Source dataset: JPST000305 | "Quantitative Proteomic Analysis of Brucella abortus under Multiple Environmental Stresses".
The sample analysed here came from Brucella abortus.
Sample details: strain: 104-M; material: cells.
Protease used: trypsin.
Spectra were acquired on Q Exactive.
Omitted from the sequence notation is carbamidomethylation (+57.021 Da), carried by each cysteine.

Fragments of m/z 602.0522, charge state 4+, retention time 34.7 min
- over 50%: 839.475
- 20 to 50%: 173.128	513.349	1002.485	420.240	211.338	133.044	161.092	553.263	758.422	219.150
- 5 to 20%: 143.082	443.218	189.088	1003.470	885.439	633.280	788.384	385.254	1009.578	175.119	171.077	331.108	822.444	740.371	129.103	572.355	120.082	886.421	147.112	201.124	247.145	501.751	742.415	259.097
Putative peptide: STCTSINHVVCHGIPNDKPLR
Probability correct: 90%
PTMs: only the fixed ones; Formula: C100H165N33O32S2; Theoretical neutral mass: 2404.1740 Da; Backbone bonds with an ion: 7 of 20; Source protein: Methionine aminopeptidase (map, Q57CL4); Residues: 82-102; Species: Brucella abortus; Precursor neutral mass: 2404.180 Da; Order taken from the database: S1-T2, C3-H12, G13-I14, N16-D17, P19-L20
Identified fragments: 133.04: imm C(cam), 161.09: a2, 171.08: b2-H2O, 173.13: int SI-CO, 175.12: y1, 189.09: b2, 201.12: int SI, 331.11: b3-H2O, 385.25: y3, 420.24: y7^2, 513.35: y4, 742.42: y6, 822.44: y7-NH3, 839.48: y7, 1009.58: y9